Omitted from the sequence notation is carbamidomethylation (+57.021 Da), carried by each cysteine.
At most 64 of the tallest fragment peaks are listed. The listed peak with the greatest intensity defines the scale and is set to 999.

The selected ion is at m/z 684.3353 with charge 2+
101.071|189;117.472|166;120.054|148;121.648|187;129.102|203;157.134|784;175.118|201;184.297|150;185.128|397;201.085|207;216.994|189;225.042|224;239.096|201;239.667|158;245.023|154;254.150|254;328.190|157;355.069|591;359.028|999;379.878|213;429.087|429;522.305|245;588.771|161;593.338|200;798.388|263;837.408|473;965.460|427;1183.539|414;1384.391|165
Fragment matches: 157.134 -> a2, 837.408 -> y7, 965.460 -> y8, 1183.539 -> y10, 185.128 -> b2, 254.150 -> b3-H2O, 522.305 -> y4, 175.118 -> y1, 593.338 -> y5, 101.071 -> imm. Q
First choice: LASMQDEAAIYR
Confidence in the match: 99%
Modified residues: none; Molecular formula: C58H94N16O20S; Theoretical neutral mass: 1366.6551 Da; Intensity explained: 42%; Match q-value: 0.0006; Protein: Eisosome protein 1 (ASPBRDRAFT_45014, A0A1L9UGF9); Species: Aspergillus brasiliensis; Measured neutral mass: 1366.656 Da

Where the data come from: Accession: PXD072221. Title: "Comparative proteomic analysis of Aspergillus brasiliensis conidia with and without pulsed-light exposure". Taxonomy: Aspergillus brasiliensis CBS 101740. Experimental condition: strain: CBS 101740; material: conidia; treatment: untreated control; dose: 0 J/cm2. The sample was digested using trypsin. Mass spectrometer used: Q Exactive HF.